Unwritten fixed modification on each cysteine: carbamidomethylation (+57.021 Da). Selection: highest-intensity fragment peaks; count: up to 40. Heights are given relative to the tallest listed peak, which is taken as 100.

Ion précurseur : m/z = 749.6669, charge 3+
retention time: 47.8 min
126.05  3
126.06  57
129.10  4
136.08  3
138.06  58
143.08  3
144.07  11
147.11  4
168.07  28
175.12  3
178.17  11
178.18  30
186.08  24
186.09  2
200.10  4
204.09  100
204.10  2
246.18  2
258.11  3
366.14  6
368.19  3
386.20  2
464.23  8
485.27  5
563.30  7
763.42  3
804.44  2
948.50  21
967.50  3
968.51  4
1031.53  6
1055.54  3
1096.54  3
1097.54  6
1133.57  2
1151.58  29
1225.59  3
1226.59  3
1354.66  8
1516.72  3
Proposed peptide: N(HexNAc4Hex3)ATVVWMK, 90%
PTMs: an N-glycan of composition HexNAc4Hex3 on N1; Theoretical neutral mass: 2245.9658 Da; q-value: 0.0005; Observed mass: 2245.979 Da
Fragment annotation:
126.05  3 n/a
126.06  57 n/a
129.10  4 y1-H2O
136.08  3 n/a
138.06  58 HexNAc fragment
143.08  3 n/a
144.07  11 HexNAc fragment
147.11  4 y1
168.07  28 HexNAc-2H2O
175.12  3 n/a
178.17  11 n/a
178.18  30 n/a
186.08  24 HexNAc-H2O
186.09  2 b2
200.10  4 n/a
204.09  100 HexNAc
204.10  2 n/a
246.18  2 n/a
258.11  3 n/a
366.14  6 HexHexNAc
368.19  3 b4-H2O
386.20  2 b4
464.23  8 y3
485.27  5 b5
563.30  7 y4
763.42  3 y6
804.44  2 n/a
948.50  21 Y0
967.50  3 n/a
968.51  4 n/a
1031.53  6 n/a
1055.54  3 n/a
1096.54  3 n/a
1097.54  6 n/a
1133.57  2 n/a
1151.58  29 Y1
1225.59  3 n/a
1226.59  3 n/a
1354.66  8 Y2
1516.72  3 Y3

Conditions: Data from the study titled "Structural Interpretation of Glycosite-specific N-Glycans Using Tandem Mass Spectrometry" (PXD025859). Conditions of this sample: organism: Mus musculus; material: brain; treatment: fucosidase. The proteins had been digested by trypsin. MS2 spectra: HCD, acquired on Orbitrap Fusion Lumos.